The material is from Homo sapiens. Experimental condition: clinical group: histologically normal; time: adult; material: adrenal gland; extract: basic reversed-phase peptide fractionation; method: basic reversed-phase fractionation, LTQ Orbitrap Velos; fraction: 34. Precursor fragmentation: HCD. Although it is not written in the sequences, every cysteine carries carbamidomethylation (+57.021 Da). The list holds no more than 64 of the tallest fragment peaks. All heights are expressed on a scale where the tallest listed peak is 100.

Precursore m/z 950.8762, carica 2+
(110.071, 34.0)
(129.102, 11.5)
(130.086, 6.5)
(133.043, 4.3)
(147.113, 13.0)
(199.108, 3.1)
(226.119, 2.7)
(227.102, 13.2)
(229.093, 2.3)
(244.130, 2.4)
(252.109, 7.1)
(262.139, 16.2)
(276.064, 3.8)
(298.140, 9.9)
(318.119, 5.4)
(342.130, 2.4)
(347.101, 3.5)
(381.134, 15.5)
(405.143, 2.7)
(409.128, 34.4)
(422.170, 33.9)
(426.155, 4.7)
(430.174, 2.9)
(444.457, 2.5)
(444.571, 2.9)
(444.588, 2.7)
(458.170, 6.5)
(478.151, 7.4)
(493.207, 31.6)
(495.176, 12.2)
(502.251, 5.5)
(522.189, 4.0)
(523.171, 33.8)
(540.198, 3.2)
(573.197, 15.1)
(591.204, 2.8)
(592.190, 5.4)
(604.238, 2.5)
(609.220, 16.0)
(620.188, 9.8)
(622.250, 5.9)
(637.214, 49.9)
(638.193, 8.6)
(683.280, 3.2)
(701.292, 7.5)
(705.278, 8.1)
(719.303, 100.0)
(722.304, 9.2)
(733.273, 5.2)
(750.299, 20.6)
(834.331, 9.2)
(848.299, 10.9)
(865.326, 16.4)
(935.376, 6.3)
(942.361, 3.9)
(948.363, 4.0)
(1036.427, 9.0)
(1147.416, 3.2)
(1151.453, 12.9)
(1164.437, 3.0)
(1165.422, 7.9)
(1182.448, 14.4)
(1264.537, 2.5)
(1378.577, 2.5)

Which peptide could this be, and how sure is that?
#1 [Gln->pyro-Glu]-QCHNNIDTTDPEACDK 99%

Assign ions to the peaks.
[(110.07, "H immonium"), (129.10, "y1-H2O"), (130.09, "y1-NH3"), (133.04, "C(cam) immonium"), (147.11, "y1"), (199.11, "internal-PE-CO"), (227.10, "internal-PE"), (229.09, "internal-NN"), (244.13, "y2-H2O"), (252.11, "internal-HN"), (262.14, "y2"), (276.06, "internal-CD"), (298.14, "internal-PEA"), (342.13, "internal-DPE"), (347.10, "internal-ACD"), (381.13, "a3"), (405.14, "y3-NH3"), (409.13, "b3"), (422.17, "y3"), (458.17, "internal-PEAC"), (493.21, "y4"), (495.18, "a4"), (523.17, "b4"), (573.20, "internal-PEACD"), (604.24, "y5-H2O"), (609.22, "a5"), (620.19, "b5-NH3"), (622.25, "y5"), (637.21, "b5"), (701.29, "y6-H2O"), (719.30, "y6"), (722.30, "a6"), (733.27, "b6-NH3"), (750.30, "b6"), (834.33, "y7"), (848.30, "b7-NH3"), (865.33, "b7"), (935.38, "y8"), (942.36, "parent-NH3++"), (948.36, "b8-H2O"), (1036.43, "y9"), (1151.45, "y10"), (1164.44, "b10-H2O"), (1165.42, "b10-NH3"), (1182.45, "b10"), (1264.54, "y11"), (1378.58, "y12")]

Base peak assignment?
Ion: y6. m/z: 719.303. Corresponds to the last 6 residues (PEACDK), charge 1+.